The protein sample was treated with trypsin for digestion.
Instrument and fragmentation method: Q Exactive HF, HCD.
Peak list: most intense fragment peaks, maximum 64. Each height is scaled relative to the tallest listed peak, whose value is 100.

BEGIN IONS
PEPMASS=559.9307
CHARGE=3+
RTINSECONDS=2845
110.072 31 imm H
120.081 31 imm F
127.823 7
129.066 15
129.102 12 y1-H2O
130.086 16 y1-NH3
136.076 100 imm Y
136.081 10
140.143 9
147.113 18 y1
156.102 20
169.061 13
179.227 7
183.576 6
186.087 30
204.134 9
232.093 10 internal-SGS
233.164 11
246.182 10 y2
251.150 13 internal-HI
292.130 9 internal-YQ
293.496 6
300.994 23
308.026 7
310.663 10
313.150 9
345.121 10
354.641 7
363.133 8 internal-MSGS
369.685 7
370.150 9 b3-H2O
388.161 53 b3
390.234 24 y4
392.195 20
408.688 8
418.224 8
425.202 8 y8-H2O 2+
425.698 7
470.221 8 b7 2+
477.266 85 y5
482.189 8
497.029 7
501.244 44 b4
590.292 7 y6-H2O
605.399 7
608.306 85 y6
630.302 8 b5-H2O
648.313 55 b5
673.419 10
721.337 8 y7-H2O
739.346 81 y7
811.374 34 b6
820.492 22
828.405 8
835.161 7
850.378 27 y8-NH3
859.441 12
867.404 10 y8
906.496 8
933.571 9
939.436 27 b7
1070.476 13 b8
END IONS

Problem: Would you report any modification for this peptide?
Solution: No, none to report.

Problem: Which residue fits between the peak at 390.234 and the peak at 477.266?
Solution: Measured gap 87.032 versus residue mass 87.032: a match to serine (S).

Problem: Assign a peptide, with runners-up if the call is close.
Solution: SYHIFYQMMSGSVK (99%)

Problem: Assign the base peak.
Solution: The ion at m/z 136.076 is imm Y, corresponding to the immonium ion of tyrosine.

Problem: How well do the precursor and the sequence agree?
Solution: Against the calculated m/z of 559.9303, the error is +0.7 ppm.

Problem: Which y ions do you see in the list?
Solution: y1, y2, y4, y5, y6, y7 and y8.

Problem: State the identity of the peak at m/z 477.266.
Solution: The identity of the m/z 477.266 peak is y5: the last 5 residues (SGSVK), charge 1+.